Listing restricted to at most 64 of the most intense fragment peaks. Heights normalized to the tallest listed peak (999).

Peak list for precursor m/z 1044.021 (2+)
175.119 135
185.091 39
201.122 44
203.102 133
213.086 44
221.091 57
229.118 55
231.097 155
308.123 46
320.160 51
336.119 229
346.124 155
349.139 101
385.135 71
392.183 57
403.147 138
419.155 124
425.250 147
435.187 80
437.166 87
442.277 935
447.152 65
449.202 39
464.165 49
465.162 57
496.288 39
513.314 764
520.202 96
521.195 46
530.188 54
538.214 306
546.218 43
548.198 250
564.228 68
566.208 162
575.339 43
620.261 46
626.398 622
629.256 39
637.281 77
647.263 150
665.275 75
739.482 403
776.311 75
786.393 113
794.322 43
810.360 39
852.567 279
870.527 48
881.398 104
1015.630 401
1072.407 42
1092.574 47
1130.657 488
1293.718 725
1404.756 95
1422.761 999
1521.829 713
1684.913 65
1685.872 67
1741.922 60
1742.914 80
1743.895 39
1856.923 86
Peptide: TEDGYVEYDYLILAPGIR - near certain
Modifications: none | Chemical formula: C96H143N21O31 | Monoisotopic mass: 2086.0259 Da | Intensity explained: 86% | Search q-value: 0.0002 | Organism: Aquifex aeolicus | Precursor neutral mass: 2086.027 Da | Stretches of unproven order: T1-E2, P15-I17
Matched peaks: 1422.76 (y12), 442.28 (y4), 513.31 (y5), 1293.72 (y11), 1521.83 (y13), 626.40 (y6), 1130.66 (y10), 739.48 (y7), 1015.63 (y9), 538.21 (a5), 852.57 (y8), 548.20 (b5-H2O), 336.12 (int DGY), 566.21 (b5), 231.10 (b2), 346.12 (b3), 647.26 (b6-H2O), 425.25 (y4-NH3), 403.15 (b4), 175.12 (y1), 203.10 (a2), 1404.76 (y12-H2O), 435.19 (int DGYV), 1742.91 (y15 isotope), 637.28 (a6), 665.28 (b6), 776.31 (b7-H2O), 385.14 (b4-H2O), 1741.92 (y15), 392.18 (int YVE), 465.16 (int EDGY), 221.09 (int GY), 229.12 (int VE), 320.16 (int GYV), 201.12 (int VE-CO), 213.09 (b2-H2O), 794.32 (b7), 1072.41 (b9), 496.29 (y5-NH3), 449.20 (int GYVE)

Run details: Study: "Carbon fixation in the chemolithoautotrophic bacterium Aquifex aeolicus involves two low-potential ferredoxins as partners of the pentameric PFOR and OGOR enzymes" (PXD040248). Material from Aquifex aeolicus was analysed. The sample: strain: VF5; material: cells; medium: SME mineral medium with thiosulfate under H2/CO2; time: late exponential phase; extract: total protein extract (5% SDS), S-Trap digestion. Proteins were digested with trypsin. Instrument: Q Exactive; fragmentation: HCD.